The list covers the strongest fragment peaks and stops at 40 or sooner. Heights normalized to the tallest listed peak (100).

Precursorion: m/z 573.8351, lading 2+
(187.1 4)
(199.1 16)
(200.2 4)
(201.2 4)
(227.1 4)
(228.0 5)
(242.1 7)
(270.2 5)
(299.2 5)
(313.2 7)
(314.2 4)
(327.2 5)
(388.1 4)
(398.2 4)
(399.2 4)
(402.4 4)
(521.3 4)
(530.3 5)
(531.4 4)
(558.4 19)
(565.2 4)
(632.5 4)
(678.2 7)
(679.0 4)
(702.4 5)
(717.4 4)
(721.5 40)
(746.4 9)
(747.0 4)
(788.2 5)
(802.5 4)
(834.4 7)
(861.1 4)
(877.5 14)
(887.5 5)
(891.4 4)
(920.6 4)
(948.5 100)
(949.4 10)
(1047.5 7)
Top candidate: VVGGIYGVLNR
Confidence in the match: 99%
PTMs: none | Calculated monoisotopic mass: 1145.6557 Da | Cleavages seen: 7 of 10 | Taxon: Mus musculus | Specificity: one end was not made by the enzyme | Residues whose order the peaks leave open: G7-V8, L9-R11
Matched peaks:
199.1: b2
228.0: a3
313.2: b4
398.2: a5
402.4: y3
558.4: y5
717.4: a8
721.5: y6
834.4: y7
891.4: y8
948.5: y9
949.4: y9 iso1
1047.5: y10

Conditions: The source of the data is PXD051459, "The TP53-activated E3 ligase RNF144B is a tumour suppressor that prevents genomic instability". The sample material stems from Mus musculus. The sample: material: oncogene-expressing (E1A, HRas G12V) mouse embryonic fibroblasts; genotype: Rnf144b knockdown (shRNA); medium: DMEM with 10% FBS. Proteins were proteolysed with trypsin. The spectra come from Orbitrap Eclipse, and fragmentation was by HCD. Fragment masses are of low resolution, good to about 0.5 m/z.